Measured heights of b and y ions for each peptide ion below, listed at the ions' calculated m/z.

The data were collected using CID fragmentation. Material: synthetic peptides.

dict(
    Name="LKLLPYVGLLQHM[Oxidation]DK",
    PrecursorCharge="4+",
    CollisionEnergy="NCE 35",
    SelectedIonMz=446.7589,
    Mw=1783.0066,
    peaks={
    147.113: (0.6, "y1"),
    205.091: (0.1, "y3^2+"),
    225.436: (0.4, "y5^3+"),
    234.681: (0.7, "b4^2+"),
    242.186: (2.1, "b2"),
    262.140: (1.4, "y2"),
    263.130: (0.3, "y6^3+"),
    283.207: (3.8, "b5^2+"),
    319.832: (3.0, "y8^3+"),
    337.650: (0.9, "y5^2+"),
    352.855: (21.5, "y9^3+"),
    355.270: (5.4, "b3"),
    364.739: (17.5, "b6^2+"),
    394.192: (5.8, "y6^2+"),
    407.210: (1.2, "y10^3+"),
    409.175: (1.9, "y3"),
    414.273: (30.5, "b7^2+"),
    439.560: (23.4, "y11^3+"),
    459.287: (0.2, "b12^3+"),
    468.354: (4.1, "b4"),
    477.255: (2.4, "y12^3+"),
    479.245: (100.0, "y8^2+"),
    499.326: (0.5, "b9^2+"),
    514.950: (0.9, "y13^3+"),
    528.779: (59.5, "y9^2+"),
    546.641: (5.1, "b14^3+"),
    557.648: (5.1, "y14^3+"),
    565.407: (4.3, "b5"),
    610.311: (12.5, "y10^2+"),
    658.837: (7.3, "y11^2+"),
    674.293: (1.1, "y5"),
    688.427: (0.2, "b12^2+"),
    715.379: (2.3, "y12^2+"),
    728.471: (13.5, "b6"),
    761.944: (0.6, "b13^2+"),
    771.921: (0.4, "y13^2+"),
    787.377: (0.2, "y6"),
    827.539: (0.7, "b7"),
    884.560: (0.2, "b8"),
    900.461: (0.1, "y7"),
    997.644: (0.1, "b9")
}
)

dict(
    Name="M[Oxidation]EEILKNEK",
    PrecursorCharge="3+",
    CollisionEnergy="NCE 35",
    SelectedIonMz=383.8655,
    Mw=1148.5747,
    peaks={
    147.113: (24.9, "y1"),
    259.650: (31.9, "y4^2+"),
    276.155: (22.5, "y2"),
    277.085: (33.0, "b2"),
    316.192: (26.4, "y5^2+"),
    372.734: (100.0, "y6^2+"),
    390.198: (18.2, "y3"),
    406.128: (8.9, "b3"),
    437.256: (80.6, "y7^2+"),
    437.721: (80.6, "b7^2+"),
    501.777: (53.1, "y8^2+"),
    502.242: (77.6, "b8^2+"),
    518.293: (11.8, "y4"),
    519.212: (54.5, "b4"),
    631.377: (5.1, "y5"),
    632.296: (5.4, "b5"),
    744.461: (0.2, "y6"),
    760.391: (0.7, "b6"),
    874.434: (0.6, "b7")
}
)

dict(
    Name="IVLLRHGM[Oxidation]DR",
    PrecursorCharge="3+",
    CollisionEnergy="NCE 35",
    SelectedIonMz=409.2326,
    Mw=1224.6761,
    peaks={
    175.119: (1.7, "y1"),
    213.160: (10.0, "b2"),
    219.094: (0.1, "y3^2+"),
    247.605: (0.2, "y4^2+"),
    290.146: (0.1, "y2"),
    298.218: (0.3, "b5^2+"),
    316.134: (0.4, "y5^2+"),
    326.244: (1.3, "b3"),
    366.748: (1.0, "b6^2+"),
    394.185: (3.4, "y6^2+"),
    395.258: (44.5, "b7^2+"),
    437.181: (9.4, "y3"),
    439.328: (0.4, "b4"),
    450.727: (7.4, "y7^2+"),
    468.776: (0.5, "b8^2+"),
    494.203: (1.0, "y4"),
    507.269: (100.0, "y8^2+"),
    526.289: (2.1, "b9^2+"),
    556.803: (18.0, "y9^2+"),
    595.429: (0.2, "b5"),
    631.262: (0.4, "y5"),
    732.488: (0.1, "b6")
}
)

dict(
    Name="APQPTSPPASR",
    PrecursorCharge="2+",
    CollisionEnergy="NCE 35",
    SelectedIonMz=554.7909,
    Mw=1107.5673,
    peaks={
    169.097: (0.9, "b2"),
    175.119: (0.3, "y1"),
    262.151: (1.3, "y2"),
    264.150: (4.3, "y5^2+"),
    297.156: (6.1, "b3"),
    307.666: (0.2, "y6^2+"),
    333.188: (0.8, "y3"),
    358.190: (0.9, "y7^2+"),
    394.208: (0.8, "b4"),
    406.717: (4.2, "y8^2+"),
    430.241: (3.3, "y4"),
    470.746: (7.1, "y9^2+"),
    495.256: (1.8, "b5"),
    519.272: (12.6, "y10^2+"),
    527.294: (32.1, "y5"),
    582.288: (3.2, "b6"),
    614.326: (6.7, "y6"),
    679.341: (0.3, "b7"),
    715.373: (5.3, "y7"),
    776.394: (0.2, "b8"),
    812.426: (100.0, "y8"),
    847.431: (0.5, "b9"),
    934.463: (0.6, "b10"),
    940.485: (8.4, "y9"),
    1037.537: (0.1, "y10")
}
)

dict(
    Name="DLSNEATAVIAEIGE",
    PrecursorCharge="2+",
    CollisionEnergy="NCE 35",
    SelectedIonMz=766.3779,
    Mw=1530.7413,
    peaks={
    229.118: (0.3, "b2"),
    316.150: (3.2, "b3"),
    318.166: (8.5, "y3"),
    430.193: (2.6, "b4"),
    447.209: (4.7, "y4"),
    518.246: (35.0, "y5"),
    559.236: (9.4, "b5"),
    630.273: (13.7, "b6"),
    631.330: (100.0, "y6"),
    730.398: (42.1, "y7"),
    731.321: (28.1, "b7"),
    801.435: (15.1, "y8"),
    802.358: (21.6, "b8"),
    901.426: (96.4, "b9"),
    902.483: (32.1, "y9"),
    973.520: (10.0, "y10"),
    1014.510: (43.7, "b10"),
    1085.547: (10.5, "b11"),
    1102.563: (1.8, "y11"),
    1214.590: (16.9, "b12"),
    1216.606: (3.4, "y12"),
    1303.638: (0.8, "y13"),
    1327.674: (9.0, "b13"),
    1384.695: (2.9, "b14")
}
)

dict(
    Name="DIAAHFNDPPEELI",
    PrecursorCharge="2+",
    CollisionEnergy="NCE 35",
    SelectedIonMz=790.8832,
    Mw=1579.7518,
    peaks={
    229.118: (0.1, "b2"),
    245.186: (1.9, "y2"),
    300.155: (0.5, "b3"),
    371.193: (0.4, "b4"),
    374.229: (1.3, "y3"),
    385.185: (0.2, "b7^2+"),
    491.225: (0.2, "b9^2+"),
    503.271: (0.3, "y4"),
    508.251: (0.7, "b5"),
    539.751: (0.4, "b10^2+"),
    600.324: (2.6, "y5"),
    604.273: (3.4, "b11^2+"),
    641.309: (1.0, "y11^2+"),
    655.320: (1.7, "b6"),
    668.794: (46.4, "b12^2+"),
    676.828: (3.9, "y12^2+"),
    697.377: (33.5, "y6"),
    725.336: (100.0, "b13^2+"),
    733.370: (1.1, "y13^2+"),
    769.363: (7.0, "b7"),
    812.404: (2.9, "y7"),
    884.390: (37.1, "b8"),
    926.447: (0.4, "y8"),
    981.442: (3.1, "b9"),
    1073.515: (1.2, "y9"),
    1078.495: (0.5, "b10"),
    1207.538: (6.2, "b11"),
    1210.574: (0.8, "y10"),
    1281.611: (0.4, "y11"),
    1336.580: (8.8, "b12"),
    1352.648: (0.8, "y12"),
    1449.664: (0.4, "b13")
}
)

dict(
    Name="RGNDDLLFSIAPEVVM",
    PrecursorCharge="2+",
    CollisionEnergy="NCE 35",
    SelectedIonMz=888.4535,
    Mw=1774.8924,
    peaks={
    249.127: (0.2, "y2"),
    328.173: (0.4, "b3"),
    348.195: (0.7, "y3"),
    443.200: (0.9, "b4"),
    466.235: (0.3, "b8^2+"),
    477.238: (0.2, "y4"),
    509.751: (0.4, "b9^2+"),
    558.227: (1.6, "b5"),
    566.293: (0.8, "b10^2+"),
    574.291: (36.8, "y5"),
    601.812: (3.3, "b11^2+"),
    645.328: (36.2, "y6"),
    650.338: (0.8, "b12^2+"),
    671.311: (3.6, "b6"),
    714.859: (10.7, "b13^2+"),
    758.412: (3.1, "y7"),
    764.394: (46.3, "b14^2+"),
    784.395: (11.5, "b7"),
    813.928: (44.7, "b15^2+"),
    845.444: (11.0, "y8"),
    931.463: (25.0, "b8"),
    992.512: (6.6, "y9"),
    1018.495: (5.9, "b9"),
    1105.596: (2.0, "y10"),
    1131.579: (73.3, "b10"),
    1202.616: (100.0, "b11"),
    1218.680: (0.6, "y11"),
    1299.669: (0.3, "b12"),
    1333.707: (0.1, "y12"),
    1428.712: (2.8, "b13"),
    1448.734: (0.1, "y13"),
    1527.780: (5.4, "b14"),
    1626.849: (0.2, "b15")
}
)

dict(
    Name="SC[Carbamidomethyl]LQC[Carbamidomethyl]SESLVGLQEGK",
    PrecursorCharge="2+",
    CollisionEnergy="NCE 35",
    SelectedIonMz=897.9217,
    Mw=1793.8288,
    peaks={
    333.177: (4.2, "y3"),
    361.154: (3.2, "b3"),
    422.250: (0.1, "y8^2+"),
    461.235: (16.8, "y4"),
    465.766: (0.1, "y9^2+"),
    489.213: (3.5, "b4"),
    530.288: (0.4, "y10^2+"),
    574.320: (7.9, "y5"),
    631.341: (100.0, "y6"),
    649.243: (5.4, "b5"),
    653.819: (0.5, "y12^2+"),
    717.848: (4.9, "y13^2+"),
    730.409: (34.8, "y7"),
    736.275: (2.2, "b6"),
    774.390: (13.7, "y14^2+"),
    843.493: (14.2, "y8"),
    854.406: (1.5, "y15^2+"),
    865.318: (11.4, "b7"),
    930.525: (23.7, "y9"),
    952.350: (4.4, "b8"),
    1059.568: (8.5, "y10"),
    1065.434: (11.8, "b9"),
    1146.600: (37.9, "y11"),
    1164.502: (42.0, "b10"),
    1221.524: (5.0, "b11"),
    1306.631: (27.4, "y12"),
    1334.608: (16.6, "b12"),
    1434.689: (6.8, "y13"),
    1462.667: (6.7, "b13"),
    1547.773: (2.9, "y14"),
    1591.709: (6.0, "b14"),
    1648.731: (1.5, "b15")
}
)